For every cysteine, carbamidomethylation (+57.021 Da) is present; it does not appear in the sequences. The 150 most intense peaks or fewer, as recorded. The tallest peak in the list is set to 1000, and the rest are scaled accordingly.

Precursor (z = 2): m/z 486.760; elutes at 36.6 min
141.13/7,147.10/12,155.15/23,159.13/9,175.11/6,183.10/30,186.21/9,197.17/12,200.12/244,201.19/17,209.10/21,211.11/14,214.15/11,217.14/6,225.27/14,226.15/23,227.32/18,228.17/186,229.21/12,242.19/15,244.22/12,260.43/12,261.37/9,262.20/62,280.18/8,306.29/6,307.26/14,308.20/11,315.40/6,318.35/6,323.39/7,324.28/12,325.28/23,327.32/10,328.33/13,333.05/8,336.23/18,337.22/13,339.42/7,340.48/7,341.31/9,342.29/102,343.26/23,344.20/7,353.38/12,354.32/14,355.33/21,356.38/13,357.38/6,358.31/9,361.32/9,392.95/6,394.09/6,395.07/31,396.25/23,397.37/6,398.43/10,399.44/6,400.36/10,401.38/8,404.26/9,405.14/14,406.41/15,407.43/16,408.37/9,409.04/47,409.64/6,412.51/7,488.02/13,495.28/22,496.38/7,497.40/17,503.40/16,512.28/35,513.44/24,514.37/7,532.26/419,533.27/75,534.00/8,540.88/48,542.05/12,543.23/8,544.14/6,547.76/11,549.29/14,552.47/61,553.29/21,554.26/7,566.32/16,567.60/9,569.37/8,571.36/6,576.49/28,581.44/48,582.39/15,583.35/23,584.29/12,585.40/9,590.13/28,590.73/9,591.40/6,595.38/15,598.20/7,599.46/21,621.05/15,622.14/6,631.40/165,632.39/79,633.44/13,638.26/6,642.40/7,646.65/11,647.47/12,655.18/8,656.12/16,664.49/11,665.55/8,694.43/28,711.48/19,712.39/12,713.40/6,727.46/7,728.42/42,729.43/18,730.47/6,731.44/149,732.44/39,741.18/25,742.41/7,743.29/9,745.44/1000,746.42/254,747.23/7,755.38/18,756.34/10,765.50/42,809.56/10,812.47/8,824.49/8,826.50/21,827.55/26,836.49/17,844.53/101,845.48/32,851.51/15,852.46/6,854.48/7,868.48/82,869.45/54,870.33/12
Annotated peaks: 262.20 is y2 +DK, 532.26 is y5 +AAQ, 631.40 is y6 +V, 745.44 is y7 +N, 228.17 is b2 +NI, 342.29 is b3 +N, 512.28 is b5 +VA, 583.35 is b6 +A, 826.50 is b8 +QD, 728.42 is y7-17, 325.28 is b3-17, 495.28 is b5-17, 694.43 is b7-17, 200.12 is a2, 496.38 is b5-17 isotope, 533.27 is y5 isotope, 584.29 is b6 isotope, 632.39 is y6 isotope, 729.43 is y7-17 isotope, 746.42 is y7 isotope
Putative peptide: NINVAAQDK 99%
Mods: none; Theoretical neutral mass: 971.5036 Da; Backbone bonds with an ion: 7 of 8; Taxon: Bdellovibrio bacteriovorus; Observed mass: 971.505 Da; Stretches of unproven order: N1-I2

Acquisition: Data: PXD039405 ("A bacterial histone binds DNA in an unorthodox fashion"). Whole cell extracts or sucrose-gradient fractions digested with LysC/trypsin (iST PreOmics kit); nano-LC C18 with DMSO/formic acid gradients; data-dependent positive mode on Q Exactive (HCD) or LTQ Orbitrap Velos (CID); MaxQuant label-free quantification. The sample: organism: Bdellovibrio bacteriovorus; material: cells; extract: sucrose gradient top fraction (soluble cytosolic proteins); method: LTQ Orbitrap Velos, CID, 120 min stepped gradient. Protease used: trypsin. Tandem mass spectra were obtained by CID. The fragment scans are low resolution (about ±0.5 m/z).